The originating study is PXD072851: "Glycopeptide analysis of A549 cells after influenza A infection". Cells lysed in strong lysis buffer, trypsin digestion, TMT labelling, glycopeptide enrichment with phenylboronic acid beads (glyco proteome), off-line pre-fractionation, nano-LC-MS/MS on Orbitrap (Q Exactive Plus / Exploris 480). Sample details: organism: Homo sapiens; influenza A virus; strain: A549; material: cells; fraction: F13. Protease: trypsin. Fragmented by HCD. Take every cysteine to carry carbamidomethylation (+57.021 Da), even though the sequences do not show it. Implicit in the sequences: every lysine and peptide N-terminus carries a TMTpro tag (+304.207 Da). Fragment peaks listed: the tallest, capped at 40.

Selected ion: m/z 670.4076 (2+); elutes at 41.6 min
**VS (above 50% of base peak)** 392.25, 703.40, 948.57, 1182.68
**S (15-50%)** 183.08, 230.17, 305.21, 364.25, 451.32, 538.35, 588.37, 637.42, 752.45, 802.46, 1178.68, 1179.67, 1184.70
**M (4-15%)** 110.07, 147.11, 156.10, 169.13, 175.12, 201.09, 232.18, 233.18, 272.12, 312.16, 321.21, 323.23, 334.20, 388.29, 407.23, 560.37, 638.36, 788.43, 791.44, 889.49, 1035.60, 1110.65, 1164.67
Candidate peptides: {"SPVDVSK": "near certain, 99%"}
Formula: C47[13C]14H104N10[15N]4O18
Calculated mass: 1338.8004 Da
Intensity explained: 59%
Bond coverage: 5 of 6
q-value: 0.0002
Protein match: Lysine-specific demethylase 4A (KDM4A, O75164)
Protein positions: 814-820
Stretches of unproven order: P2-V3
Annotated peaks: 451.32 is y1, 538.35 is y2, 637.42 is y3, 752.45 is y4, 948.57 is y6, 392.25 is b1, 588.37 is b3, 703.40 is b4, 802.46 is b5, 889.49 is b6, 364.25 is a1, 560.37 is a3, 312.16 is PVD internal, 305.21 is tag ion